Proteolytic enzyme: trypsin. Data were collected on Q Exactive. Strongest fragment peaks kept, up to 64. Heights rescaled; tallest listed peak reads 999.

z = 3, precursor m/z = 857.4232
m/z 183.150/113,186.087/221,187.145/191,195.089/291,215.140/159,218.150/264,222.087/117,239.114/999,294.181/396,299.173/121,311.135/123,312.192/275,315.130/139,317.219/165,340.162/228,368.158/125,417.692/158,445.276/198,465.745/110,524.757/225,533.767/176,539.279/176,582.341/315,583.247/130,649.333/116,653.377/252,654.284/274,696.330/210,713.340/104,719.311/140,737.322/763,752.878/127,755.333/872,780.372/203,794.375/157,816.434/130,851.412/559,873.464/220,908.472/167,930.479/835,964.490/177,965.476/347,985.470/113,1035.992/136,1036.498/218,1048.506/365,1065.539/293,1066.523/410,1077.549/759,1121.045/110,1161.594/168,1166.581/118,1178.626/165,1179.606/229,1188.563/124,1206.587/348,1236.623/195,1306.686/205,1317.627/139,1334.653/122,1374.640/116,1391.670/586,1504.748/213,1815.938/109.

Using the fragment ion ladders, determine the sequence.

For the precursor at m/z 857.4232 in charge state 3+, the neutral mass is 2569.248 Da.

Reading from the C-terminal end, the y series starts at water plus a proton (19.018):
y2 218.150: +199.132 = a gap that may be A + K (this step gives no order)
y3 317.219: +99.069 = V
y4 445.276: +128.057 = Q
y5 582.341: +137.065 = H
y6 653.377: +71.036 = A
y7 816.434: +163.057 = Y
y8 873.464: +57.030 = G
y9 930.479: +57.015 = G
y10 1077.549: +147.070 = F
y11 1206.587: +129.038 = E
y12 1334.653: +128.066 = Q
y13 1391.670: +57.017 = G
y14 1504.748: +113.078 = L/I
y ion 1815.938: +311.190 = an unread stretch
Gap from the last y ion to MH+: 754.32 = an unread stretch

Here is the b series, read from the N-terminus and starting from a proton (1.007):
b2 239.114: +238.107 = a gap that may be H + T (this step gives no order)
b3 340.162: +101.048 = T
b5 583.247: +243.085 = a gap that may be D + Q, or E + N, or G + W (this step gives no order)
b6 654.284: +71.037 = A
b7 755.333: +101.049 = T
b9 965.476: +210.143 = a gap that may be L/I + P (this step gives no order)
b10 1066.523: +101.047 = T
b11 1179.606: +113.083 = L/I
b12 1236.623: +57.017 = G

Partial sequence: <gap 238.107>T<gap 243.085>AT<gap 210.143>TLGQEFGGYAHQV<gap 199.132>. L is written for L/I.

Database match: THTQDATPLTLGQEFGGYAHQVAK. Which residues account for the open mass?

- TH: calculated 238.107, observed 238.107
- QD: calculated 243.086, observed 243.085
- PL: calculated 210.137, observed 210.143
- AK: calculated 199.132, observed 199.132
The peptide's calculated mass is 2569.256 Da.

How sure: 0.99
Labelled peaks: 186.087 GQ internal | 187.145 LT-CO internal | 215.140 LT internal | 218.150 y2 | 239.114 b2 | 294.181 TPL-H2O internal | 299.173 LGQ internal | 312.192 TPL internal | 315.130 QDA internal | 317.219 y3 | 340.162 b3 | 417.692 b8-H2O++ | 445.276 y4 | 465.745 y9++ | 524.757 b10-H2O++ | 533.767 b10++ | 539.279 y10++ | 582.341 y5 | 583.247 b5 | 653.377 y6 | 654.284 b6 | 696.330 y13++ | 737.322 b7-H2O | 752.878 y14++ | 755.333 b7 | 816.434 y7 | 851.412 p-H2O+++ | 873.464 y8 | 908.472 y17++ | 930.479 y9 | 965.476 b9 | 1048.506 b10-H2O | 1066.523 b10 | 1077.549 y10 | 1161.594 b11-H2O | 1166.581 y22++ | 1179.606 b11 | 1206.587 y11 | 1236.623 b12 | 1317.627 y12-NH3 | 1334.653 y12 | 1374.640 y13-NH3 | 1391.670 y13 | 1504.748 y14 | 1815.938 y17